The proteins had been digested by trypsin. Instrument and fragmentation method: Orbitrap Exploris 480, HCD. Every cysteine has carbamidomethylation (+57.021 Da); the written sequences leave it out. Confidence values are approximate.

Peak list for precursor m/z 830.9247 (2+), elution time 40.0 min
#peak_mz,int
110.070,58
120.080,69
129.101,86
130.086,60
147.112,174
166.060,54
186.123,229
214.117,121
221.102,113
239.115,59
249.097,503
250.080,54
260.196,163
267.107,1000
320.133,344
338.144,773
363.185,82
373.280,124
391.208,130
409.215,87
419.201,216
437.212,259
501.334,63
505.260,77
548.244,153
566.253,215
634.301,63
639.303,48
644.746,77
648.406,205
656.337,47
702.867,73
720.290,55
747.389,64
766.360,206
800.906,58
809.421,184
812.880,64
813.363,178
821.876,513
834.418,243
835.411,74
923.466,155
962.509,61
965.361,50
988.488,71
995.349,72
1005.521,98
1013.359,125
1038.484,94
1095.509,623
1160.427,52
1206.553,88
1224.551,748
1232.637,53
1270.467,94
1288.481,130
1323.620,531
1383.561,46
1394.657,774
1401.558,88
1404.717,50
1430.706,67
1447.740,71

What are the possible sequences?
NVTNNLK[Carbamyl]SLEAASEK, 90%

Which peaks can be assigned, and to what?
y1 = 147.112; y3 = 363.185; y5 = 505.260; y6 = 634.301; y7 = 747.389; y8 = 834.418; y9 = 1005.521; y11 = 1232.637; y13 = 1447.740; b2 = 214.117; b6 = 656.337; y1-18 = 129.101; y1-17 = 130.086; y9-17 = 988.488; y13-17 = 1430.706; b6-17 = 639.303; b7-18 = 809.421; a2 = 186.123

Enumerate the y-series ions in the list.
y1, y3, y5, y6, y7, y8, y9, y11 and y13.

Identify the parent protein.
Tropomyosin alpha-4 chain (TPM4, P67936), residues 163 to 177.

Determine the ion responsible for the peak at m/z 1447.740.
m/z 1447.740: y13, the last 13 residues (TNNLKSLEAASEK), charge 1+.